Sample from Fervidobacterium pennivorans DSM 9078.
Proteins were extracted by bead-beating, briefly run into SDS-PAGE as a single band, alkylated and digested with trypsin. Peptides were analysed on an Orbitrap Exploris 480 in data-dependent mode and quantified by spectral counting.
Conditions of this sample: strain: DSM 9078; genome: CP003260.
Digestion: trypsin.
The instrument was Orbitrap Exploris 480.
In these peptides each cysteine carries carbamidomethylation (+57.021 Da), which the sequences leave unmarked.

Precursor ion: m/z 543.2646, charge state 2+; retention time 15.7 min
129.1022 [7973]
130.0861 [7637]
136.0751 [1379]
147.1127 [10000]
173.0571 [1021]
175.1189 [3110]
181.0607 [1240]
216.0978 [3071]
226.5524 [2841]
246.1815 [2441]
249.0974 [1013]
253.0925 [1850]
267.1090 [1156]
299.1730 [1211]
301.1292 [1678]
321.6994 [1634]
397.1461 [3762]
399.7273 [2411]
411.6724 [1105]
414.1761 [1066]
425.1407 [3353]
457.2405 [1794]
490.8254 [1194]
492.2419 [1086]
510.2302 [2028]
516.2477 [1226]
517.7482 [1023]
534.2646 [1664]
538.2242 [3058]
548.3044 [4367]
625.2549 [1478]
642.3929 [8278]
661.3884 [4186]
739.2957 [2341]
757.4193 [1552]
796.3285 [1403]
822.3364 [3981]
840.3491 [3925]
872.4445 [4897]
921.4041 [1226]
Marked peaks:
- y1 +K, 147.1127
- y2 +V, 246.1815
- y5 +SNT, 548.3044
- y6 +L, 661.3884
- y7(2+) +H, 399.7273
- y8(2+) +D, 457.2405
- b2 +GD, 173.0571
- b4 +DH, 425.1407
- b5 +L, 538.2242
- b6 +S, 625.2549
- b7 +N, 739.2957
- b8 +T, 840.3491
- y1-18, 129.1022
- y1-17, 130.0861
- b8-18, 822.3364
- b8-18(2+), 411.6724
- b9-18, 921.4041
- a4, 397.1461
- a5, 510.2302
- parent-18(2+), 534.2646
- internal NT, 216.0978
- internal DH, 253.0925
Plausible peptides:
#1 GDDHLSNTVK | confident, 99%
Molecular formula: C44H72N14O18
Monoisotopic mass: 1084.5149 Da
Intensity explained: 67%
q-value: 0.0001
Protein match: Glutamate--tRNA ligase (gltX, H9UAR2)
Organism: Fervidobacterium pennivorans
Order not shown by the fragments: G1-D2